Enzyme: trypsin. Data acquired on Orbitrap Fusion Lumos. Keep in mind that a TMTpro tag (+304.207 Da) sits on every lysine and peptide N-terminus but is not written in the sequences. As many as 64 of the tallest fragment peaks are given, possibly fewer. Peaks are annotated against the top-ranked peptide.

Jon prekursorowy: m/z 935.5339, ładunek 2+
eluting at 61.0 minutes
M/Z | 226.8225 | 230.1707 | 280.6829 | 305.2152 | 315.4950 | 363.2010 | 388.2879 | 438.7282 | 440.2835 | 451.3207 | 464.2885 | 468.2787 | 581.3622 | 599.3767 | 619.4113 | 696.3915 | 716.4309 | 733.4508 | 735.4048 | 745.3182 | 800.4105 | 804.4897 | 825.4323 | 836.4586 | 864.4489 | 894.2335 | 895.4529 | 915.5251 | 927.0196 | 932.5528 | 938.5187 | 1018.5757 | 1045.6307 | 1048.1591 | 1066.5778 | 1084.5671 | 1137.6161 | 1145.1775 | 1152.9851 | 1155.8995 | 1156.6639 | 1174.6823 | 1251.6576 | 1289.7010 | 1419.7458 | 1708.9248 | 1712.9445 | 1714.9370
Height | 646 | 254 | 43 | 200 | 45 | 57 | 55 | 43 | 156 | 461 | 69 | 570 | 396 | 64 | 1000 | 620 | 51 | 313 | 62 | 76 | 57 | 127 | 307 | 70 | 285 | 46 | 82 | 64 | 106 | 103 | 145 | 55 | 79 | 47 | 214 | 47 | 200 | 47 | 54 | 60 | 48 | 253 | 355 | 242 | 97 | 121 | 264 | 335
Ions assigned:
y1	451.32
y3	619.41
y4	733.45
y5	804.49
y6	932.55
y7	1045.63
y8	1174.68
y9	1289.70
b1	468.28
b2	581.36
b3	696.39
b4	825.43
b5	938.52
b6	1066.58
b7	1137.62
b8	1251.66
b10	1419.75
y4-17	716.43
y6-17	915.53
y8-18	1156.66
a1	440.28
parent-17(2+)	927.02
tag ion	305.22
Proposed peptide: YIN(deam)ELQANPAK [firm]
Calculated mass: 1869.0493 Da; Mass error: +2.1 ppm; Matched intensity: 67%; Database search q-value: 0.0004; Observed mass: 1869.053 Da; Residues whose order the peaks leave open: P9-A10